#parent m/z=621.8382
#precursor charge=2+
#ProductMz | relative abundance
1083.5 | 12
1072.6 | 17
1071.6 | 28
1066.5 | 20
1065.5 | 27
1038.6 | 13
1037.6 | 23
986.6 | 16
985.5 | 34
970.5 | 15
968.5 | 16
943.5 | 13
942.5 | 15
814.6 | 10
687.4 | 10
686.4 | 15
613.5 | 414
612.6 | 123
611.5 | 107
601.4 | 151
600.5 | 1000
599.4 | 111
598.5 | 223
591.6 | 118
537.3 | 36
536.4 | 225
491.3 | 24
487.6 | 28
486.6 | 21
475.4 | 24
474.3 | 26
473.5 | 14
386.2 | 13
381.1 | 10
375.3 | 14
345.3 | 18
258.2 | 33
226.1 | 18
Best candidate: [+43.0058]-KPTTEEKKPAA 45%; K[+43.0058]PTTEEKKPAA 40%
The fragments leave the site open.
Annotation for the leading candidate:
- y3 +PAA, 258.2
- y10, 1071.6
- y10++, 536.4
- b5, 600.5
- b8 +EKK, 985.5
- b9-NH3, 1065.5
- p-H2O++, 612.6
- b5 iso1, 601.4
- b8 iso1, 986.6
- b9-NH3 iso1, 1066.5
- y10 iso1, 1072.6

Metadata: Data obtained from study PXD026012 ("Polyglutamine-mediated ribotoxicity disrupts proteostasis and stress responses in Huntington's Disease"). The study covers Homo sapiens and Mus musculus. The sample: method: CID, ion trap MS/MS peak list (MaxQuant). Enzymatic digestion was performed using trypsin. Fragment masses are of low resolution, good to about 0.5 m/z.